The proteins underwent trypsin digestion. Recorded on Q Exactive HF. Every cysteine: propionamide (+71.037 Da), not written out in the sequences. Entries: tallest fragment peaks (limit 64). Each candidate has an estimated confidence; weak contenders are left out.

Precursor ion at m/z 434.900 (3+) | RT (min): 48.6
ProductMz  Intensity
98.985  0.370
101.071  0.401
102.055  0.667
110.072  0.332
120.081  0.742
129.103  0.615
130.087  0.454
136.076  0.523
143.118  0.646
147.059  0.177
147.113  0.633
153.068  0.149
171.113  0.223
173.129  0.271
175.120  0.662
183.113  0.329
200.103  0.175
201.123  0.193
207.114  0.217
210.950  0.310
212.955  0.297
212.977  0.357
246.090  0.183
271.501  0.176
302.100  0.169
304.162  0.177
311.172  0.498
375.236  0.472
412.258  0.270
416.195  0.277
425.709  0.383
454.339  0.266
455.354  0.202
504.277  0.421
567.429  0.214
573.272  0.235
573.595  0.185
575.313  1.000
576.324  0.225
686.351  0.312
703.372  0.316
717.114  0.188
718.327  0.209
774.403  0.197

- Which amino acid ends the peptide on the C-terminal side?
  Arginine, R.

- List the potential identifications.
  GLCAIAQAESLR
Probability correct: 99%

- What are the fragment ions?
  175.120 [y1]; 375.236 [y3]; 504.277 [y4]; 575.313 [y5]; 703.372 [y6]; 774.403 [y7]; 171.113 [b2]; 416.195 [b4]; 686.351 [y6-NH3]; 143.118 [a2]; 101.071 [imm Q]; 102.055 [imm E]

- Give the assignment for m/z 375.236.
  For m/z 375.236, the assignment is y3: the last 3 residues (SLR), charge 1+.

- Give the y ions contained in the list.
  y1, y3, y4, y5, y6 and y7.